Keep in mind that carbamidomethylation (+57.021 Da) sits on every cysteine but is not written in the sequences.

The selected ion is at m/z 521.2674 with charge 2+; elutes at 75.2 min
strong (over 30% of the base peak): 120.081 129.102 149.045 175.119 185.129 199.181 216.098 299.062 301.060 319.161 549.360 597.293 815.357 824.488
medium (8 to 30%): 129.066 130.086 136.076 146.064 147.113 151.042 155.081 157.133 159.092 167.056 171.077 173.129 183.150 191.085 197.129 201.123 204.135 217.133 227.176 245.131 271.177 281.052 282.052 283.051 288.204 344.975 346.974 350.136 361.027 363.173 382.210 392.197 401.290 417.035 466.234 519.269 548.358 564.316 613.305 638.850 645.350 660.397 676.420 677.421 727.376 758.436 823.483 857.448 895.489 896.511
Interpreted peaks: y1 = 147.113, y2 = 204.135, y3 = 319.161, y4 = 466.234, y5 = 613.305, y7 = 815.357, b2 = 227.176, y1-18 = 129.102, y1-17 = 130.086, a2 = 199.181, internal-SDF = 350.136, imm. F = 120.081
Shortlist:
* LLSDFFN(+0.98)GK | near certain, 99%
Mods: deamidation on N7; Theoretical neutral mass: 1040.5179 Da; Backbone bonds with an ion: 6 of 8; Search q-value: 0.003; Measured neutral mass: 1040.520 Da

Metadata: Sampled organism(s): Sporothrix sp. The sample was digested using trypsin. Instrument and fragmentation method: Orbitrap Exploris 480, HCD.